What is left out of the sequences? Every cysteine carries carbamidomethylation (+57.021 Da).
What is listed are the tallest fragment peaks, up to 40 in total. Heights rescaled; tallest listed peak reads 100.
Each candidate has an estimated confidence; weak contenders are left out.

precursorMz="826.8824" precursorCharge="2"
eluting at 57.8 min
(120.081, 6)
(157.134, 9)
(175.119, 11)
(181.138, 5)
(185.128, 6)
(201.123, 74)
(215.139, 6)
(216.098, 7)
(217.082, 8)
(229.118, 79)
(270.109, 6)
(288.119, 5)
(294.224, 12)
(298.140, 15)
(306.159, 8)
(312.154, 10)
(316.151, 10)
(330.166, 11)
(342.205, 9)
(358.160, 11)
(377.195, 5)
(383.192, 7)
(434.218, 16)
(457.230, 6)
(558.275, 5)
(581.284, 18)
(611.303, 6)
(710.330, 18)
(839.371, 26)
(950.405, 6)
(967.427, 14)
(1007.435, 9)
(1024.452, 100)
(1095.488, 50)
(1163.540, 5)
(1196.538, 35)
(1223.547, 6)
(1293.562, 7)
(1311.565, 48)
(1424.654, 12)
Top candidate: DILDTAGQEEFGAMR (firm)
PTMs: none; Elemental formula: C69H109N19O26S; Intensity explained: 86%; Bond coverage: 13 of 14; Order not fixed by the main ion series: D1-I2
Identified fragments: 1024.452 is y9, 229.118 is b2, 201.123 is a2, 1095.488 is y10, 1311.565 is y12, 1196.538 is y11, 839.371 is y7, 710.330 is y6, 581.284 is y5, 434.218 is y4, 967.427 is y8, 1424.654 is y13, 175.119 is y1, 330.166 is int LDT, 312.154 is int LDT-H2O, 342.205 is b3, 1007.435 is y9-NH3, 217.082 is int DT, 306.159 is y2, 1293.562 is y12-H2O, 611.303 is b6-H2O, 457.230 is b4, 120.081 is F immonium, 270.109 is int DTA-H2O, 950.405 is y8-NH3, 558.275 is b5, 288.119 is int DTA, 377.195 is y3

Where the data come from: Species of origin: Homo sapiens. Sample details: run type: fraction series; material: primary fibroblasts, quiescent; genotype: mixed 1:1: Atg5 knockout and wild type with vector; method: SILAC 13C6 Arg/Lys heavy (wild type) vs light (Atg5-/-), high-pH fractionation, Q Exactive; silac mix: heavy wild type plus vector, light Atg5-/-; fraction: fraction 2. Fragmentation | HCD.